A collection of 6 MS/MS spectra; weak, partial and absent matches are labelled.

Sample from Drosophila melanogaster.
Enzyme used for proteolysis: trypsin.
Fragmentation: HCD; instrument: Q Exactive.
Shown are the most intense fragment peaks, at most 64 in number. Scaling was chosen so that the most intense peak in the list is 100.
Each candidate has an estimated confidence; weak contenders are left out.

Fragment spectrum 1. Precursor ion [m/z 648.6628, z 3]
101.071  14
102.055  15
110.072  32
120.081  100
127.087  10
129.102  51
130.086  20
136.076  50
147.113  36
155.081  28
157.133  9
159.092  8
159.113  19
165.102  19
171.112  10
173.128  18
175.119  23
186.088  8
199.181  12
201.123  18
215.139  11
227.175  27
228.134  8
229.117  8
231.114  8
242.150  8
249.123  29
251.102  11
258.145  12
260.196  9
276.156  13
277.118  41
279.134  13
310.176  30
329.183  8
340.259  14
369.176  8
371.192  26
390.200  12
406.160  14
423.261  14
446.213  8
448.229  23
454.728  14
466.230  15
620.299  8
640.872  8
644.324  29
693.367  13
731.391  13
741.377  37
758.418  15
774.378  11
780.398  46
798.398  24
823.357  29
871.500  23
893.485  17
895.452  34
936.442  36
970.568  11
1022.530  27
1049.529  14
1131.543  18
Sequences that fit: {"LGN(deam)AVDHDLLPGPPGVDEK": "90%"}
Theoretical neutral mass: 1942.9636 Da
Backbone bonds with an ion: 9 of 18
Protein match: Zinc finger matrin-type protein CG9776 (CG9776, Q9V468)
Identified fragments:
101.071  14 <n/a>
102.055  15 <Imm-E>
110.072  32 <Imm-H>
120.081  100 <n/a>
127.087  10 <n/a>
129.102  51 <y1-H2O>
130.086  20 <y1-NH3>
136.076  50 <n/a>
147.113  36 <y1>
155.081  28 <n/a>
157.133  9 <n/a>
159.092  8 <n/a>
159.113  19 <n/a>
165.102  19 <n/a>
171.112  10 <b2>
173.128  18 <n/a>
175.119  23 <n/a>
186.088  8 <n/a>
199.181  12 <n/a>
201.123  18 <n/a>
215.139  11 <n/a>
227.175  27 <n/a>
228.134  8 <n/a>
229.117  8 <n/a>
231.114  8 <n/a>
242.150  8 <n/a>
249.123  29 <n/a>
251.102  11 <n/a>
258.145  12 <a3>
260.196  9 <n/a>
276.156  13 <y2>
277.118  41 <n/a>
279.134  13 <n/a>
310.176  30 <n/a>
329.183  8 <n/a>
340.259  14 <n/a>
369.176  8 <int PGVD>
371.192  26 <y7 2+>
390.200  12 <n/a>
406.160  14 <n/a>
423.261  14 <n/a>
446.213  8 <n/a>
448.229  23 <y9 2+>
454.728  14 <n/a>
466.230  15 <int PPGVD>
620.299  8 <n/a>
640.872  8 <n/a>
644.324  29 <y6>
693.367  13 <n/a>
731.391  13 <n/a>
741.377  37 <y7>
758.418  15 <n/a>
774.378  11 <n/a>
780.398  46 <n/a>
798.398  24 <y8>
823.357  29 <b8>
871.500  23 <n/a>
893.485  17 <n/a>
895.452  34 <y9>
936.442  36 <b9>
970.568  11 <n/a>
1022.530  27 <n/a>
1049.529  14 <b10>
1131.543  18 <n/a>

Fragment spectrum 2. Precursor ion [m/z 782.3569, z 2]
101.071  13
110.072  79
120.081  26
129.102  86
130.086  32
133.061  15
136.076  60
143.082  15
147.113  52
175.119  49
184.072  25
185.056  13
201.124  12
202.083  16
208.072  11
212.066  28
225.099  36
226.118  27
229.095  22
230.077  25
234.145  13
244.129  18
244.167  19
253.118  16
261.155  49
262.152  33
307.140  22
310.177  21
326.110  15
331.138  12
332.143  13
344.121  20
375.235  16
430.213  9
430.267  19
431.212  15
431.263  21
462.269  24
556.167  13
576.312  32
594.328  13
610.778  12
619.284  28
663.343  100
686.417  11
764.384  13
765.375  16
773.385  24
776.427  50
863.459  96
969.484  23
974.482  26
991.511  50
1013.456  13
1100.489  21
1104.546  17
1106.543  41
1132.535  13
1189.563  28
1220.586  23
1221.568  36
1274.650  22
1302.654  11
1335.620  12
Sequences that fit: {"NNN(deam)NDQSLSNSLSR": "80%", "NNNN(deam)DQSLSNSLSR": "15%"}
Protein match: BcDNA.LD23634 (BcDNA.LD23634, Q9V3Y5)
Identified fragments (first sequence):
101.071  13 <Imm-Q>
110.072  79 <n/a>
120.081  26 <n/a>
129.102  86 <n/a>
130.086  32 <n/a>
133.061  15 <n/a>
136.076  60 <n/a>
143.082  15 <n/a>
147.113  52 <n/a>
175.119  49 <y1>
184.072  25 <n/a>
185.056  13 <n/a>
201.124  12 <n/a>
202.083  16 <n/a>
208.072  11 <n/a>
212.066  28 <b2-NH3>
225.099  36 <n/a>
226.118  27 <n/a>
229.095  22 <b2>
230.077  25 <n/a>
234.145  13 <n/a>
244.129  18 <n/a>
244.167  19 <n/a>
253.118  16 <n/a>
261.155  49 <n/a>
262.152  33 <y2>
307.140  22 <n/a>
310.177  21 <n/a>
326.110  15 <b3-H2O>
331.138  12 <n/a>
332.143  13 <n/a>
344.121  20 <b3>
375.235  16 <y3>
430.213  9 <n/a>
430.267  19 <n/a>
431.212  15 <n/a>
431.263  21 <n/a>
462.269  24 <y4>
556.167  13 <b5-NH3>
576.312  32 <y5>
594.328  13 <n/a>
610.778  12 <n/a>
619.284  28 <n/a>
663.343  100 <y6>
686.417  11 <n/a>
764.384  13 <n/a>
765.375  16 <n/a>
773.385  24 <n/a>
776.427  50 <y7>
863.459  96 <y8>
969.484  23 <n/a>
974.482  26 <y9-NH3>
991.511  50 <y9>
1013.456  13 <n/a>
1100.489  21 <n/a>
1104.546  17 <n/a>
1106.543  41 <y10>
1132.535  13 <n/a>
1189.563  28 <n/a>
1220.586  23 <y11>
1221.568  36 <n/a>
1274.650  22 <n/a>
1302.654  11 <n/a>
1335.620  12 <y12>

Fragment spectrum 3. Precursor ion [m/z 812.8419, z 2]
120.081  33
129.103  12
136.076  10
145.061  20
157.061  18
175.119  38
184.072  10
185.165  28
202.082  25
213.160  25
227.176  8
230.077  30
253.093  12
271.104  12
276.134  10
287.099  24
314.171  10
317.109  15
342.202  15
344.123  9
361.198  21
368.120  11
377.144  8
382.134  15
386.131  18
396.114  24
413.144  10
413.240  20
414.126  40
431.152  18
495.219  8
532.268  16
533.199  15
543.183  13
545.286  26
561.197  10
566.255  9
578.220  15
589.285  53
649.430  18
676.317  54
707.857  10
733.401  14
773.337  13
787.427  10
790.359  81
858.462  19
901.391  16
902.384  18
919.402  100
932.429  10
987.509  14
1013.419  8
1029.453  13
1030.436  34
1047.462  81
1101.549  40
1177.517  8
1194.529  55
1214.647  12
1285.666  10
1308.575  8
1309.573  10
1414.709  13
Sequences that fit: {"SGGN(deam)NFQENSGGNWR": "98%"}
Theoretical neutral mass: 1623.6662 Da
Backbone bonds with an ion: 12 of 14
Protein match: PNUTSDm protein (PNUTS, Q70HU3)
Identified fragments:
120.081  33 <Imm-F>
129.103  12 <n/a>
136.076  10 <n/a>
145.061  20 <b2>
157.061  18 <n/a>
175.119  38 <y1>
184.072  10 <b3-H2O>
185.165  28 <n/a>
202.082  25 <b3>
213.160  25 <n/a>
227.176  8 <n/a>
230.077  30 <int N(deam)N>
253.093  12 <n/a>
271.104  12 <n/a>
276.134  10 <int FQ>
287.099  24 <int GN(deam)N>
314.171  10 <n/a>
317.109  15 <b4>
342.202  15 <n/a>
344.123  9 <int GGN(deam)N>
361.198  21 <y2>
368.120  11 <n/a>
377.144  8 <int N(deam)NF>
382.134  15 <n/a>
386.131  18 <n/a>
396.114  24 <n/a>
413.144  10 <b5-H2O>
413.240  20 <n/a>
414.126  40 <b5-NH3>
431.152  18 <b5>
495.219  8 <n/a>
532.268  16 <y4>
533.199  15 <n/a>
543.183  13 <n/a>
545.286  26 <n/a>
561.197  10 <b6-NH3>
566.255  9 <n/a>
578.220  15 <b6>
589.285  53 <y5>
649.430  18 <n/a>
676.317  54 <y6>
707.857  10 <n/a>
733.401  14 <n/a>
773.337  13 <y7-NH3>
787.427  10 <n/a>
790.359  81 <y7>
858.462  19 <n/a>
901.391  16 <y8-H2O>
902.384  18 <y8-NH3>
919.402  100 <y8>
932.429  10 <n/a>
987.509  14 <n/a>
1013.419  8 <n/a>
1029.453  13 <y9-H2O>
1030.436  34 <y9-NH3>
1047.462  81 <y9>
1101.549  40 <n/a>
1177.517  8 <n/a>
1194.529  55 <y10>
1214.647  12 <n/a>
1285.666  10 <n/a>
1308.575  8 <y11>
1309.573  10 <y11 13C>
1414.709  13 <n/a>

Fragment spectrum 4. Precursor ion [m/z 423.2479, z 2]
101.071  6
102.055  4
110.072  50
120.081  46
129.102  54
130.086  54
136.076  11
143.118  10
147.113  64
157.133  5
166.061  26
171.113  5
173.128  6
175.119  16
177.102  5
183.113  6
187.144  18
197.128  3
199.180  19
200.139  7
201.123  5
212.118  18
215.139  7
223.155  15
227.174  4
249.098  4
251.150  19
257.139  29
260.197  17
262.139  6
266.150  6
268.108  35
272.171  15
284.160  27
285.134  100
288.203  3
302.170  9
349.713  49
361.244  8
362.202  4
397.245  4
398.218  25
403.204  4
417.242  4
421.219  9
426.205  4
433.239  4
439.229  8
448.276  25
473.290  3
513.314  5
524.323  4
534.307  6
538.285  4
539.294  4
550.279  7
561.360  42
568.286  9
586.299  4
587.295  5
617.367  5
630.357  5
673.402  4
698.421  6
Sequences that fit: {"FHISTIK": "99%"}
Theoretical neutral mass: 844.4807 Da
Backbone bonds with an ion: 6 of 6
Protein match: FACT complex subunit spt16 (dre4, Q8IRG6)
Identified fragments:
101.071  6 <n/a>
102.055  4 <n/a>
110.072  50 <Imm-H>
120.081  46 <Imm-F>
129.102  54 <y1-H2O>
130.086  54 <y1-NH3>
136.076  11 <n/a>
143.118  10 <n/a>
147.113  64 <y1>
157.133  5 <n/a>
166.061  26 <n/a>
171.113  5 <n/a>
173.128  6 <int IS-CO>
175.119  16 <n/a>
177.102  5 <n/a>
183.113  6 <int IS-H2O>
187.144  18 <int TI-CO>
197.128  3 <int TI-H2O>
199.180  19 <n/a>
200.139  7 <n/a>
201.123  5 <int IS>
212.118  18 <n/a>
215.139  7 <int TI>
223.155  15 <int HI-CO>
227.174  4 <n/a>
249.098  4 <n/a>
251.150  19 <int HI>
257.139  29 <a2>
260.197  17 <y2>
262.139  6 <n/a>
266.150  6 <n/a>
268.108  35 <n/a>
272.171  15 <n/a>
284.160  27 <int IST-H2O>
285.134  100 <b2>
288.203  3 <n/a>
302.170  9 <int IST>
349.713  49 <y6 2+>
361.244  8 <y3>
362.202  4 <n/a>
397.245  4 <n/a>
398.218  25 <b3>
403.204  4 <n/a>
417.242  4 <n/a>
421.219  9 <n/a>
426.205  4 <n/a>
433.239  4 <n/a>
439.229  8 <int HIST>
448.276  25 <y4>
473.290  3 <n/a>
513.314  5 <n/a>
524.323  4 <n/a>
534.307  6 <n/a>
538.285  4 <n/a>
539.294  4 <n/a>
550.279  7 <n/a>
561.360  42 <y5>
568.286  9 <b5-H2O>
586.299  4 <b5>
587.295  5 <n/a>
617.367  5 <n/a>
630.357  5 <n/a>
673.402  4 <n/a>
698.421  6 <y6>

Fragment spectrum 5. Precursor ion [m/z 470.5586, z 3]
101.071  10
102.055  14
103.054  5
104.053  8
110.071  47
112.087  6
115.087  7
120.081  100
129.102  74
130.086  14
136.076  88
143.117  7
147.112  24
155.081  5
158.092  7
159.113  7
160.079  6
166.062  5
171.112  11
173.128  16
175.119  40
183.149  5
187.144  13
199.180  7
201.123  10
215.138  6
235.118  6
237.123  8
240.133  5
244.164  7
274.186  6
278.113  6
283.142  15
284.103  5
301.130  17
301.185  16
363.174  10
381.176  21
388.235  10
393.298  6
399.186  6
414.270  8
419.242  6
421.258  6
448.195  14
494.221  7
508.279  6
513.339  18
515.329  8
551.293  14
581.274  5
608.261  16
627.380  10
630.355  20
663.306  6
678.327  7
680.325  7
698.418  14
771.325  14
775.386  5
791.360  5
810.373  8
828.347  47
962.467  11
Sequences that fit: {"FYHPGQEYNVR": "90%"}
Theoretical neutral mass: 1408.6524 Da
Backbone bonds with an ion: 5 of 10
Protein match: Casein kinase II subunit alpha (CkIIalpha, P08181)
Identified fragments:
101.071  10 <Imm-Q>
102.055  14 <Imm-E>
103.054  5 <n/a>
104.053  8 <n/a>
110.071  47 <Imm-H>
112.087  6 <Imm-R-NH3>
115.087  7 <n/a>
120.081  100 <Imm-F>
129.102  74 <n/a>
130.086  14 <n/a>
136.076  88 <Imm-Y>
143.117  7 <n/a>
147.112  24 <n/a>
155.081  5 <n/a>
158.092  7 <y1-NH3>
159.113  7 <n/a>
160.079  6 <n/a>
166.062  5 <n/a>
171.112  11 <n/a>
173.128  16 <n/a>
175.119  40 <y1>
183.149  5 <n/a>
187.144  13 <n/a>
199.180  7 <n/a>
201.123  10 <n/a>
215.138  6 <n/a>
235.118  6 <n/a>
237.123  8 <n/a>
240.133  5 <n/a>
244.164  7 <n/a>
274.186  6 <y2>
278.113  6 <n/a>
283.142  15 <a2>
284.103  5 <n/a>
301.130  17 <n/a>
301.185  16 <n/a>
363.174  10 <n/a>
381.176  21 <n/a>
388.235  10 <y3>
393.298  6 <n/a>
399.186  6 <n/a>
414.270  8 <n/a>
419.242  6 <n/a>
421.258  6 <n/a>
448.195  14 <b3>
494.221  7 <n/a>
508.279  6 <n/a>
513.339  18 <n/a>
515.329  8 <n/a>
551.293  14 <y4>
581.274  5 <n/a>
608.261  16 <n/a>
627.380  10 <n/a>
630.355  20 <n/a>
663.306  6 <y5-NH3>
678.327  7 <n/a>
680.325  7 <n/a>
698.418  14 <n/a>
771.325  14 <n/a>
775.386  5 <n/a>
791.360  5 <y6-NH3>
810.373  8 <n/a>
828.347  47 <n/a>
962.467  11 <y8>

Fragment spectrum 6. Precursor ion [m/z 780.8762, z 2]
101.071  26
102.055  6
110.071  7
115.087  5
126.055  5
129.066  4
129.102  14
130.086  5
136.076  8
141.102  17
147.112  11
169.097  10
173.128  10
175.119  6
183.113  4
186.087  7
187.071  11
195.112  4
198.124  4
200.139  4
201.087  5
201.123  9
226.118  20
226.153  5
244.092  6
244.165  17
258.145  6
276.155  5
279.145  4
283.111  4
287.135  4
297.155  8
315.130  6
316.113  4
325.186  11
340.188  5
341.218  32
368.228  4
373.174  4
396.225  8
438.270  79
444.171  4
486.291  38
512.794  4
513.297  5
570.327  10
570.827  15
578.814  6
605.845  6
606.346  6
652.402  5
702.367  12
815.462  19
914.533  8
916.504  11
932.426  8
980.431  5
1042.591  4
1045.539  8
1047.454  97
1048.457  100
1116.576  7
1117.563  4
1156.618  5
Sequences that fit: {"SILEHSWEDTSQK with an M+1 precursor": "30%"}
Identified fragments:
101.071  26 <Imm-Q>
102.055  6 <Imm-E>
110.071  7 <Imm-H>
115.087  5 <n/a>
126.055  5 <n/a>
129.066  4 <n/a>
129.102  14 <y1-H2O>
130.086  5 <y1-NH3>
136.076  8 <n/a>
141.102  17 <n/a>
147.112  11 <y1>
169.097  10 <n/a>
173.128  10 <a2>
175.119  6 <n/a>
183.113  4 <b2-H2O>
186.087  7 <n/a>
187.071  11 <n/a>
195.112  4 <n/a>
198.124  4 <n/a>
200.139  4 <n/a>
201.087  5 <n/a>
201.123  9 <b2>
226.118  20 <n/a>
226.153  5 <n/a>
244.092  6 <n/a>
244.165  17 <n/a>
258.145  6 <y2-NH3>
276.155  5 <n/a>
279.145  4 <n/a>
283.111  4 <n/a>
287.135  4 <n/a>
297.155  8 <n/a>
315.130  6 <n/a>
316.113  4 <n/a>
325.186  11 <n/a>
340.188  5 <n/a>
341.218  32 <n/a>
368.228  4 <n/a>
373.174  4 <n/a>
396.225  8 <n/a>
438.270  79 <n/a>
444.171  4 <n/a>
486.291  38 <n/a>
512.794  4 <n/a>
513.297  5 <n/a>
570.327  10 <n/a>
570.827  15 <n/a>
578.814  6 <n/a>
605.845  6 <n/a>
606.346  6 <n/a>
652.402  5 <n/a>
702.367  12 <n/a>
815.462  19 <n/a>
914.533  8 <n/a>
916.504  11 <n/a>
932.426  8 <n/a>
980.431  5 <y8>
1042.591  4 <n/a>
1045.539  8 <n/a>
1047.454  97 <n/a>
1048.457  100 <n/a>
1116.576  7 <n/a>
1117.563  4 <n/a>
1156.618  5 <n/a>